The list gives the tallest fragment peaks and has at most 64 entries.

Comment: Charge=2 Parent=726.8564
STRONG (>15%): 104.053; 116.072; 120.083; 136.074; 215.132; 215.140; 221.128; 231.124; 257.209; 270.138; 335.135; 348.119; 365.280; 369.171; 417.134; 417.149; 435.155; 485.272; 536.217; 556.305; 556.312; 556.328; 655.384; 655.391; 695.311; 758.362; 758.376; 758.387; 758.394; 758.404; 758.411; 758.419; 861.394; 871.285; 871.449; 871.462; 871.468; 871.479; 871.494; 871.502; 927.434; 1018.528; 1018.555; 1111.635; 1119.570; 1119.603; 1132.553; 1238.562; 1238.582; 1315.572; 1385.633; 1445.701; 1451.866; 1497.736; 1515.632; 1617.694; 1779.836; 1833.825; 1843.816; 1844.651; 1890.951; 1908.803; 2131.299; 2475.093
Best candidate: SDMTFICVARNPV, 99%
PTMs: none | Intensity explained: 23% | Bond coverage: 7 of 12 | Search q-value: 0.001 | Species: Homo sapiens | Measured neutral mass: 1451.698 Da | Residues the ladder does not order: S1-M3, A9-N11, P12-V13
What each peak is: y2 215.140, y5 556.328, y6 655.391, y7 758.394, y8 871.479, y9 1018.555, y10 1119.603, b4 435.155, b6 695.311, b11 1238.562, b4-18 417.149, immonium M 104.053, immonium F 120.083

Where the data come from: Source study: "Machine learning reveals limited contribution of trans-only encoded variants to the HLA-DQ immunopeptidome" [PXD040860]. Sample species: Homo sapiens. Sample conditions: run type: fraction series; strain: IHW09061; material: HLA-homozygous B lymphoblastoid cells; medium: RPMI with 15% fetal bovine serum and sodium pyruvate; extract: HLA-DQ-bound peptides (SPVL3 antibody affinity eluate); fraction: RP-HPLC fraction 23. Undigested sample; no protease applied. The spectra were recorded on TripleTOF 5600.